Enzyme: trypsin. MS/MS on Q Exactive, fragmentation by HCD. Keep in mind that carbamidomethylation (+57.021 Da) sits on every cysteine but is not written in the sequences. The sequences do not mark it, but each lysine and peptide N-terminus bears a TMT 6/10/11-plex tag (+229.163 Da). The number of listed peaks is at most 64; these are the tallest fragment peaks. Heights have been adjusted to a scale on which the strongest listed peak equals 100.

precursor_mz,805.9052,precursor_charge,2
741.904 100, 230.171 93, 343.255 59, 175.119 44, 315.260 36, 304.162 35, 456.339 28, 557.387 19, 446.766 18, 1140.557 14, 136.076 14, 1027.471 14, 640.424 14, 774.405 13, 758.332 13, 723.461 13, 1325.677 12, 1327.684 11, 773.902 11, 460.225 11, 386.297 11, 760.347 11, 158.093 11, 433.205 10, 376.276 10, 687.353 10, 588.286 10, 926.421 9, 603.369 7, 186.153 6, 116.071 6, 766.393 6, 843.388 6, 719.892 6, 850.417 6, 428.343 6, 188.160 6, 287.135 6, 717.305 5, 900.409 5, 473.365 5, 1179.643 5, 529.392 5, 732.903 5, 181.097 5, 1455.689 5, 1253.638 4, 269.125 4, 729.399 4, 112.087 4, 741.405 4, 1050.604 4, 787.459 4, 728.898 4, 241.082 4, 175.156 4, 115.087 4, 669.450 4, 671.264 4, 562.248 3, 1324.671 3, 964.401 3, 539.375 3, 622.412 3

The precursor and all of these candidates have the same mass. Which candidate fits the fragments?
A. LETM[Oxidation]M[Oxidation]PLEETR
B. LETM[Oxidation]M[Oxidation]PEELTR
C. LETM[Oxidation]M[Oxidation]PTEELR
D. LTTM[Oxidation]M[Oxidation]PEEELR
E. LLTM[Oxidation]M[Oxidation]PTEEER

Answer: E

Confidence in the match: 0.99
Assignments: 230.171 tag ion, 343.255 b1+, 175.119 y1+, 315.260 a1+, 304.162 y2+, 456.339 b2+, 557.387 b3+, 640.424 b4-CH4SO+, 774.405 precursor-CH4SO++ iso1, 773.902 precursor-CH4SO++, 760.347 y6+, 158.093 y1-NH3+, 433.205 y3+, 843.388 y7-CH4SO+, 428.343 a2+, 287.135 y2-NH3+, 529.392 a3+, 112.087 immonium R-NH3, 787.459 b5-CH4SO+, 562.248 y4+, 539.375 b3-H2O+